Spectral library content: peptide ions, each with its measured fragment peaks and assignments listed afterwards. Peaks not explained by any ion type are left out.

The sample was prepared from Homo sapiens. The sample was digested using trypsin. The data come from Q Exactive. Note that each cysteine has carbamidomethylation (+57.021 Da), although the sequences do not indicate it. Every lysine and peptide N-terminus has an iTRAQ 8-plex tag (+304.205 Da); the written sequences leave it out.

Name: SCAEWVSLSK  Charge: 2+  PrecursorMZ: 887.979
159.092	29	W immonium
305.210	34	cleaved tag
361.117	9	CAE internal
392.242	36	b_1
451.315	62	y_1
524.276	13	a_2
538.347	43	y_2
552.271	27	b_2
595.317	14	a_3
623.310	28	b_3
651.432	19	y_3
724.359	20	a_4
738.465	45	y_4
752.351	100	b_4
837.534	13	y_5
910.437	22	a_5
938.430	51	b_5
1023.610	9	y_6
1037.499	31	b_6
1106.519	16	b_7-H2O
1124.537	13	b_7
Probability correct: 99%

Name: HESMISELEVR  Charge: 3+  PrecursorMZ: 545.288
102.055	16	E immonium
104.053	7	M immonium
110.072	100	H immonium
158.092	9	y_1-NH3
175.119	30	y_1
199.071	6	ES-H2O internal
217.081	10	ES internal
221.637	39	b_1++
243.133	6	EL internal
257.161	9	y_2-NH3
274.187	34	y_2
286.158	30	b_2++
320.669	44	b_3-H2O++
329.674	60	b_3++
386.190	7	b_4-H2O++
395.197	6	b_4++
414.273	7	a_1
442.267	25	b_1
516.314	16	y_4
645.355	10	y_5
658.341	7	b_3
732.389	41	y_6
845.472	16	y_7
976.512	7	y_8
1063.552	7	y_9
Probability correct: 99%

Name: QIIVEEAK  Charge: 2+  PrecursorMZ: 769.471
305.209	19	cleaved tag
405.273	11	a_1
433.268	100	b_1
451.315	29	y_1
518.359	14	a_2
522.352	15	y_2
546.352	50	b_2
631.443	6	a_3
633.387	3	y_3-H2O
651.394	7	y_3
659.437	36	b_3
758.504	15	b_4
780.437	10	y_4
879.507	10	y_5
887.549	7	b_5
992.589	9	y_6
1016.594	7	b_6
1087.629	6	b_7
1105.674	7	y_7
Probability correct: 99%

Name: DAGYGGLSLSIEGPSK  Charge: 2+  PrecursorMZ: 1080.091
136.076	11	Y immonium
305.208	20	cleaved tag
420.237	100	b_1
451.315	34	y_1
491.274	24	b_2
548.291	25	b_3
635.400	16	y_3
683.363	14	a_4
692.422	37	y_4
711.357	16	b_4
768.379	12	b_5
821.468	12	y_5
825.402	19	b_6
910.485	7	a_7
938.485	14	b_7
1007.504	10	b_8-H2O
1021.575	9	y_7
1120.591	6	b_9-H2O
1138.598	8	b_9
1207.621	9	b_10-H2O
1225.632	9	b_10
Probability correct: 99%